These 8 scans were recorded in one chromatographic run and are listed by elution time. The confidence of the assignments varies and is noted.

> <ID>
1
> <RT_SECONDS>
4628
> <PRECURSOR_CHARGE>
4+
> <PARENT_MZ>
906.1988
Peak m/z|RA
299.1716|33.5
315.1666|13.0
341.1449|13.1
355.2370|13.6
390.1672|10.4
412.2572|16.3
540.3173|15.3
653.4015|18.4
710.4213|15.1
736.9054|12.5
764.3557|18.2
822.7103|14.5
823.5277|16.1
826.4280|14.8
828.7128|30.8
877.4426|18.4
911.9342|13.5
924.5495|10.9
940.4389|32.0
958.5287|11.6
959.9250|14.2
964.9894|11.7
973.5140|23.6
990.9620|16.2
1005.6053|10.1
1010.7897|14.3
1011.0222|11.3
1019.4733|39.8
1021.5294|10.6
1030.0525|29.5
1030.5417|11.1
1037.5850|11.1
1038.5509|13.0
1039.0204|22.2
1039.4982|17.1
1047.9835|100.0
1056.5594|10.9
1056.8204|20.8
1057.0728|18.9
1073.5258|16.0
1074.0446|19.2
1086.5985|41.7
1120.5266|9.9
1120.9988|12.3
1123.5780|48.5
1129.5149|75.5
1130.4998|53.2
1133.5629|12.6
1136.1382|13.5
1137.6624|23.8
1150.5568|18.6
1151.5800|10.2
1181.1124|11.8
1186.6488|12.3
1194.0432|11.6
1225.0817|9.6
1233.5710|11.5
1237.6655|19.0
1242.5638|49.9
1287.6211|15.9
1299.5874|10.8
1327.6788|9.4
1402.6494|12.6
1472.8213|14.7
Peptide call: LGQLGALGITVNPEYGGTGGSYLDHC[Carbamidomethyl]IIMEELSR as its M+1 isotope
Assignment confidence: 99%
Elemental formula: C157H250N42O52S2
Calculated mass: 3619.7651 Da
Backbone bonds with an ion: 20 of 33
Protein's organism: Psylliodes chrysocephalus
Observed mass: 3620.766 Da (M+1 peak)
What each peak is:
- y19 2+, 1047.9835
- y20 2+, 1129.5149
- y22 2+, 1242.5638
- y18 2+, 1019.4733
- b3, 299.1716
- y16 2+, 940.4389
- y22 3+, 828.7128
- b12, 1137.6624
- y9, 1150.5568
- b7, 653.4015
- y7, 877.4426
- y6, 764.3557
- b4, 412.2572
- y17 2+, 990.9620
- y10, 1287.6211
- b6, 540.3173
- b8, 710.4213
- LGAL internal, 355.2370
- y15 2+, 911.9342
- NPE internal, 341.1449
- TVN internal, 315.1666
- y11, 1402.6494
- y20-NH3 2+, 1120.9988
- y21 2+, 1194.0432
- b10, 924.5495
- y23 2+, 1299.5874
- PEY internal, 390.1672
- b11-H2O, 1005.6053

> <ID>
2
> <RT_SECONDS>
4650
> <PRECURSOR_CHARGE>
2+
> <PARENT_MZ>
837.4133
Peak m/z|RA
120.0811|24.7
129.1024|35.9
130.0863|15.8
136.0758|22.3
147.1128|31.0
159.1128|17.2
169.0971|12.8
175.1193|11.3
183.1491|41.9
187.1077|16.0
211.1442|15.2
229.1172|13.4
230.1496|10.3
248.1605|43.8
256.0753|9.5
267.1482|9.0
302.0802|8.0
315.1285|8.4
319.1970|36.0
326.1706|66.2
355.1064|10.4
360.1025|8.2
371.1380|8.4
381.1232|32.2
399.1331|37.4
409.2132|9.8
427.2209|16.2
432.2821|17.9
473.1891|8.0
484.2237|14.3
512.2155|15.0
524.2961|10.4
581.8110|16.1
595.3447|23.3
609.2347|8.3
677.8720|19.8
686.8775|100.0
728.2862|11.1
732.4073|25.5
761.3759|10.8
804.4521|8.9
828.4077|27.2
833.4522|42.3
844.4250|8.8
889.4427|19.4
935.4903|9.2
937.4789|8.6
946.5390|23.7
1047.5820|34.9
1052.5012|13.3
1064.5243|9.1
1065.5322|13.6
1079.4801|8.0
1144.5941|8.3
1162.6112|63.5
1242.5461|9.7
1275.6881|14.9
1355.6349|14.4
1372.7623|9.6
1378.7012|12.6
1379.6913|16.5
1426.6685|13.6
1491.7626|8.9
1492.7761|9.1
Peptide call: C[Pyro-carbamidomethyl]GTPLDTLTHYLATK
Assignment confidence: 70%
Observed mass: 1672.812 Da
What each peak is:
- y12 2+, 686.8775
- PLD internal, 326.1706
- y10, 1162.6112
- y2, 248.1605
- y7, 833.4522
- PL-CO internal, 183.1491
- b4, 399.1331
- y3, 319.1970
- y1-H2O, 129.1024
- y9, 1047.5820
- b4-H2O, 381.1232
- y1, 147.1128
- precursor-H2O 2+, 828.4077
- y6, 732.4073
- y8, 946.5390
- y5, 595.3447
- immonium Y, 136.0758
- y12-H2O 2+, 677.8720
- y4, 432.2821
- TPLD internal, 427.2209
- y10 2+, 581.8110
- y1-NH3, 130.0863
- PL internal, 211.1442
- b5, 512.2155
- y11, 1275.6881
- b12, 1355.6349
- a5, 484.2237
- b13, 1426.6685
- LD internal, 229.1172
- b7, 728.2862
- y9 2+, 524.2961
- y2-H2O, 230.1496
- b11, 1242.5461
- a4, 371.1380
- y10-H2O, 1144.5941
- b6-H2O, 609.2347
- b10, 1079.4801
- b3, 302.0802

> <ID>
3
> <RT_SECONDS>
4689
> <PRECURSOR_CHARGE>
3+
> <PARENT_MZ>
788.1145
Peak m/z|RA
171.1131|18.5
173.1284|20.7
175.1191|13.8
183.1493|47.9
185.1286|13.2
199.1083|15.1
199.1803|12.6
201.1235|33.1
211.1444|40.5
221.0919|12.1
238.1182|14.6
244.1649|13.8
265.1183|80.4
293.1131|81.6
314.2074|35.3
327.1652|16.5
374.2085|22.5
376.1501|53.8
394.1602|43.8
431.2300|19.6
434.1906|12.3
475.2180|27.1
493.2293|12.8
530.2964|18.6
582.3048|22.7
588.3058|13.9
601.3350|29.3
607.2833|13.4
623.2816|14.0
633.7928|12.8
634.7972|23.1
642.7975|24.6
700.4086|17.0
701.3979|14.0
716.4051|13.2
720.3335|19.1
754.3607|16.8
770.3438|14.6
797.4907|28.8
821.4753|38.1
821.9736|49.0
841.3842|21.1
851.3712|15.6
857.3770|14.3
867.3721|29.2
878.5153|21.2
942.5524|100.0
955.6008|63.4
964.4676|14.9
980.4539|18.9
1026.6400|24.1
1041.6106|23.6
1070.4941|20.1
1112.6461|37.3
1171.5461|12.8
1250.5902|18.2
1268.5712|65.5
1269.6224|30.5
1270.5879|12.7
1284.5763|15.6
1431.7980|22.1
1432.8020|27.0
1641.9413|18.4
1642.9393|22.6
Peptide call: YETVILPIYGVAVPFHISTIK as its M+2 isotope
Assignment confidence: 90%
Elemental formula: C115H178N24O29
Calculated mass: 2359.3192 Da
Backbone bonds with an ion: 8 of 20
Protein's organism: Psylliodes chrysocephalus
Observed mass: 2361.322 Da (M+2 peak)
What each peak is:
- y8, 942.5524
- b2, 293.1131
- a2, 265.1183
- b3-H2O, 376.1501
- y15 2+ M+1, 821.9736
- b3, 394.1602
- y15 2+, 821.4753
- y10, 1112.6461
- TVI internal, 314.2074
- PIYGVA internal, 601.3350
- b4-H2O, 475.2180
- y13 M+1, 1432.8020
- y9, 1041.6106
- PFHIS internal, 582.3048
- y15 M+1, 1642.9393
- PIY internal, 374.2085
- y13, 1431.7980
- PIYG internal, 431.2300
- PIYGV internal, 530.2964
- y15, 1641.9413
- b5-H2O, 588.3058
- y13 2+, 716.4051
- b4, 493.2293

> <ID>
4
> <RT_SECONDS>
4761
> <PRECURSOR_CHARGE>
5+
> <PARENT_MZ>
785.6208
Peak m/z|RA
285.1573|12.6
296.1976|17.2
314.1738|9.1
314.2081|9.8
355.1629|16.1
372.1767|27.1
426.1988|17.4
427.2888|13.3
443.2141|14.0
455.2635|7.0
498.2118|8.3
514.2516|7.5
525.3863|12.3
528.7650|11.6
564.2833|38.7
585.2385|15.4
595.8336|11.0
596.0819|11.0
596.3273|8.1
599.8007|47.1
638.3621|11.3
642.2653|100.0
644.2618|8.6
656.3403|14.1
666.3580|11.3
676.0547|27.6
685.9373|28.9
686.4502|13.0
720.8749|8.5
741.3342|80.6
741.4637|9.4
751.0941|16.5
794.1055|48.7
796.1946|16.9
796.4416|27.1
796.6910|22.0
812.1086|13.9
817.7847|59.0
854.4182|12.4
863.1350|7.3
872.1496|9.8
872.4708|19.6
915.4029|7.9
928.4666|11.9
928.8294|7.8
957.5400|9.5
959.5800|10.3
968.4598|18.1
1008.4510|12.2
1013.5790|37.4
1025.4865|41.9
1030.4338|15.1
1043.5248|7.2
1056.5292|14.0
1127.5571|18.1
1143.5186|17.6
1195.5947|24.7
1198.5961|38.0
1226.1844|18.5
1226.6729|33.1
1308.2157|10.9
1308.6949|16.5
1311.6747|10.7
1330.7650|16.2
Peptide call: HSTVGAIKTAIQLLNLHDLPQEAYLGIGNLVGSYC[Carbamidomethyl]R as its M+2 isotope
Assignment confidence: 85%
Elemental formula: C174H281N49O52S
Calculated mass: 3921.0571 Da
Backbone bonds with an ion: 17 of 35
Protein's organism: Psylliodes chrysocephalus
Observed mass: 3923.068 Da (M+2 peak)
What each peak is:
- y5, 642.2653
- y6, 741.3342
- b23 3+, 817.7847
- b22 3+, 794.1055
- y9, 1025.4865
- b19 2+, 1013.5790
- b19 3+, 676.0547
- y11, 1195.5947
- b23 2+, 1226.1844
- y8, 968.4598
- PQEA internal, 426.1988
- b21 3+, 751.0941
- y12, 1308.6949
- PQE internal, 355.1629
- y4, 585.2385
- IGN internal, 285.1573
- y7, 854.4182
- y9-NH3, 1008.4510
- b18 3+, 638.3621
- b7, 666.3580
- b12-NH3 2+, 595.8336
- b24 3+, 872.1496
- y3, 498.2118
- b26 3+, 928.8294
- y28 3+, 1043.5248

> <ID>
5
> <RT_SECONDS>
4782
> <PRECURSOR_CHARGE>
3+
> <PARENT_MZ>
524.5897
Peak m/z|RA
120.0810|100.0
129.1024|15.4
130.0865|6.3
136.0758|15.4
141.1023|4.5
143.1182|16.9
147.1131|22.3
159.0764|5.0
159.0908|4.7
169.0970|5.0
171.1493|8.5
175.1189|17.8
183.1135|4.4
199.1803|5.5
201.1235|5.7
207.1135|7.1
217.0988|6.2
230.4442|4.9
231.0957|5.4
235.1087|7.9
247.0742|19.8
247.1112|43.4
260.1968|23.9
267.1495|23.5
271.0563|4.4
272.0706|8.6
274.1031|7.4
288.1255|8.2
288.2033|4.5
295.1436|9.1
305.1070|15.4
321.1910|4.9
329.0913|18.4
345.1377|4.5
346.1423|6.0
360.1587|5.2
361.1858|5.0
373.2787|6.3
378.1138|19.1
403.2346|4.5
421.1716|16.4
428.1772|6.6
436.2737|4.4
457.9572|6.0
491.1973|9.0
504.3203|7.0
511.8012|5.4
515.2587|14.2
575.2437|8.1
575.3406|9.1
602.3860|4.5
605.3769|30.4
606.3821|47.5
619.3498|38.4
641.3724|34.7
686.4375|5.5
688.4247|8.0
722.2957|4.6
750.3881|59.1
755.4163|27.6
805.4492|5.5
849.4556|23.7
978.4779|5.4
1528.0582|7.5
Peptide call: FSADATEVMDMLLK as its M+1 isotope
Assignment confidence: 99%
Elemental formula: C68H111N15O23S2
Calculated mass: 1569.7419 Da
Backbone bonds with an ion: 9 of 13
Protein's organism: Psylliodes chrysocephalus
Observed mass: 1570.747 Da (M+1 peak)
What each peak is:
- immonium F, 120.0810
- y6, 750.3881
- y5, 619.3498
- y2, 260.1968
- y7, 849.4556
- y1, 147.1131
- MDM internal, 378.1138
- b4, 421.1716
- y1-H2O, 129.1024
- MDML internal, 491.1973
- b6-H2O, 575.2437
- b2, 235.1087
- SAD internal, 274.1031
- a2, 207.1135
- y4, 504.3203
- y1-NH3, 130.0865
- y3, 373.2787
- b2-H2O, 217.0988
- VMD internal, 346.1423
- EVM internal, 360.1587
- b7, 722.2957
- SADA internal, 345.1377

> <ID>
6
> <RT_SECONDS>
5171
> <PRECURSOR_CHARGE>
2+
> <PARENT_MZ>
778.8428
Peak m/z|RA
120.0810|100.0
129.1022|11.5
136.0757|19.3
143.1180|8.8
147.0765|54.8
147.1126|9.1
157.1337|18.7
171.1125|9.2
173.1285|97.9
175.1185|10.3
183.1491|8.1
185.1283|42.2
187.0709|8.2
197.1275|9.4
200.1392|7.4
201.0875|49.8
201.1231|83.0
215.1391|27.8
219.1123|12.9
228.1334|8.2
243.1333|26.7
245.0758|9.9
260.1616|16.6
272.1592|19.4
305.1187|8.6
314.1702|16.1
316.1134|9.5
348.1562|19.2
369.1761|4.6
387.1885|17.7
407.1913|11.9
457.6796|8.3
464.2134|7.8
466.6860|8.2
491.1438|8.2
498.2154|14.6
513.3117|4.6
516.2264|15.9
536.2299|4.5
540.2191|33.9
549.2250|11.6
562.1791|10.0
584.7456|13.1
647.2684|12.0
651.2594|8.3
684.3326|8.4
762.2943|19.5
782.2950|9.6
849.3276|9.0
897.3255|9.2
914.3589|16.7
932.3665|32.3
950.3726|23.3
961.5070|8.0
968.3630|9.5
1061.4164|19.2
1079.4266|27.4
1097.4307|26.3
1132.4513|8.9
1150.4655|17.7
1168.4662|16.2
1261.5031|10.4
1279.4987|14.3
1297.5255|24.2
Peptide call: SLADEMDSTFAELAG
Assignment confidence: 99%
Elemental formula: C65H101N15O27S
Calculated mass: 1555.6712 Da
Backbone bonds with an ion: 12 of 14
Protein's organism: Psylliodes chrysocephalus
Observed mass: 1555.671 Da
Termini: one end was not made by the enzyme
What each peak is:
- immonium F, 120.0810
- a2, 173.1285
- b2, 201.1231
- y2, 147.0765
- AE internal, 201.0875
- LA internal, 185.1283
- b9-H2O, 932.3665
- EL-CO internal, 215.1391
- b10-H2O, 1079.4266
- EL internal, 243.1333
- b10, 1097.4307
- b12, 1297.5255
- b9, 950.3726
- b7, 762.2943
- b3, 272.1592
- FAE internal, 348.1562
- LA-CO internal, 157.1337
- b11-H2O, 1150.4655
- b4, 387.1885
- y3, 260.1616
- b11, 1168.4662
- AEL internal, 314.1702
- b5, 516.2264
- b5-H2O, 498.2154
- b12-H2O, 1279.4987
- FA internal, 219.1123
- b6, 647.2684
- STFA internal, 407.1913
- DE internal, 245.0758
- ADE internal, 316.1134
- b8, 849.3276
- AD internal, 187.0709
- DEMD internal, 491.1438
- b4-H2O, 369.1761

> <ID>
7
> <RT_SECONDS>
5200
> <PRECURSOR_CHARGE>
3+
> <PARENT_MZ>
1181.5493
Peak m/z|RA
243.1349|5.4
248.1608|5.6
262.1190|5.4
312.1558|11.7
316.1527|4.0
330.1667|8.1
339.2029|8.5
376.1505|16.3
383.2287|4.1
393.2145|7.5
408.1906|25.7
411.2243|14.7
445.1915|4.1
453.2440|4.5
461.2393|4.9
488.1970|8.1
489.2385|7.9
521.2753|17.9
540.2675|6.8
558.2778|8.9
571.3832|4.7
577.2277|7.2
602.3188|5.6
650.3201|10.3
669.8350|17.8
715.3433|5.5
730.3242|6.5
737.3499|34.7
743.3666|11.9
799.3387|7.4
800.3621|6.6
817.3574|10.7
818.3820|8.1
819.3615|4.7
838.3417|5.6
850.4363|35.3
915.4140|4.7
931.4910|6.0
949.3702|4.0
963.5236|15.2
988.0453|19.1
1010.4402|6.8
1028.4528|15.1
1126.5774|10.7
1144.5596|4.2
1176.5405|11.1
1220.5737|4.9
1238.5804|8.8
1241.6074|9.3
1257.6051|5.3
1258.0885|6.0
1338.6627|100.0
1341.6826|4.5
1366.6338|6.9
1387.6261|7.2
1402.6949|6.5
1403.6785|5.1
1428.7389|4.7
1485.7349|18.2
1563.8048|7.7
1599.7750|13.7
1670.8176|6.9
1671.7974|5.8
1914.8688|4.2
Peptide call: EISVEGDSPNPIQNFDEANFPDYILSEIC[Carbamidomethyl]TK as its M+1 isotope
Assignment confidence: 90%
Alternative assignments: EISVEGDSPNPIQN[Deamidated]FDEANFPDYILSEIC[Carbamidomethyl]TK [5%]
A deamidated peptide is hard to tell from a heavier isotope of the unmodified one.
Elemental formula: C155H233N37O56S
Calculated mass: 3540.6243 Da
Backbone bonds with an ion: 22 of 30
Protein's organism: Psylliodes chrysocephalus
Observed mass: 3541.626 Da (M+1 peak)
What each peak is under the best match:
- y11, 1338.6627
- y7, 850.4363
- y6, 737.3499
- y3, 408.1906
- y12, 1485.7349
- y4, 521.2753
- y11 2+, 669.8350
- PDY internal, 376.1505
- y8, 963.5236
- b10, 1028.4528
- b4-H2O, 411.2243
- y13, 1599.7750
- y12 2+, 743.3666
- b3-H2O, 312.1558
- y9, 1126.5774
- b8, 817.3574
- y5, 650.3201
- y10, 1241.6074
- b5, 558.2778
- b12, 1238.5804
- PIQ internal, 339.2029
- b3, 330.1667
- PDYI internal, 489.2385
- b8-H2O, 799.3387
- y14, 1670.8176
- b13, 1366.6338
- b5-H2O, 540.2675
- b10-H2O, 1010.4402
- b7, 730.3242
- PDYIL internal, 602.3188
- y2, 248.1608
- PIQNFD internal, 715.3433
- NF internal, 262.1190
- b2, 243.1349
- y21 2+, 1257.6051
- b12-H2O, 1220.5737
- NPIQ internal, 453.2440
- y16, 1914.8688
- SVE internal, 316.1527

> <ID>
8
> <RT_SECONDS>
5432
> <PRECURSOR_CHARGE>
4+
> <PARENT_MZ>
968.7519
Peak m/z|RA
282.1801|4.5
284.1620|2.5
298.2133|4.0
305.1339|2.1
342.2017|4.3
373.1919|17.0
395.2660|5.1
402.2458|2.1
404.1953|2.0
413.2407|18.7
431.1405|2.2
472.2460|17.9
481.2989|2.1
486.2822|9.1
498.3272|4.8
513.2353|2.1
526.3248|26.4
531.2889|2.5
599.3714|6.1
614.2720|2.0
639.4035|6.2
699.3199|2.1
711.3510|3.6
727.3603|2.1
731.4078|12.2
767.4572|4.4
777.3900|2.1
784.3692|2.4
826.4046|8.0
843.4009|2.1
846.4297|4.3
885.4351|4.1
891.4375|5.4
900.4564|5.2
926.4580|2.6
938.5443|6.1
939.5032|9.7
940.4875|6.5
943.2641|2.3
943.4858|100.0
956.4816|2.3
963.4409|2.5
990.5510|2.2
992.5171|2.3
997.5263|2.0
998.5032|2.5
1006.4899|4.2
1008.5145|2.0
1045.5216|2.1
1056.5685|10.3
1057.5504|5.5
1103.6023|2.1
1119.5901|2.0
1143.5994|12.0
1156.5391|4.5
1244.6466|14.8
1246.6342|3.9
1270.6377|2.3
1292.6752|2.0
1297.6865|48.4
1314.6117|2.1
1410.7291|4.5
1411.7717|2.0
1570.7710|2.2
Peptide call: LVC[Carbamidomethyl]LPNEIGC[Carbamidomethyl]LTSLQTLALSENSLTSLPDSLENLR as its M+1 isotope
Assignment confidence: 85%
Elemental formula: C165H280N44O58S2
Calculated mass: 3869.9755 Da
Backbone bonds with an ion: 13 of 34
Protein's organism: Psylliodes chrysocephalus
Observed mass: 3870.978 Da (M+1 peak)
What each peak is:
- y8, 943.4858
- y8 2+, 472.2460
- b3, 373.1919
- y11, 1244.6466
- y6, 731.4078
- y10, 1143.5994
- y9, 1056.5685
- b8, 939.5032
- b4, 486.2822
- b7, 826.4046
- b10, 1156.5391
- y7, 846.4297
- LAL internal, 298.2133
- y8-NH3, 926.4580
- y4, 531.2889
- y3, 402.2458
- y24-H2O 2+, 1292.6752

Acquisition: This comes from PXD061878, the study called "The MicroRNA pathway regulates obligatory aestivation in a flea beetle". Organism: Psylliodes chrysocephalus. The sample: material: whole body, adult females (pool of 4). Protein cleavage by trypsin. Measured on Q Exactive (HCD).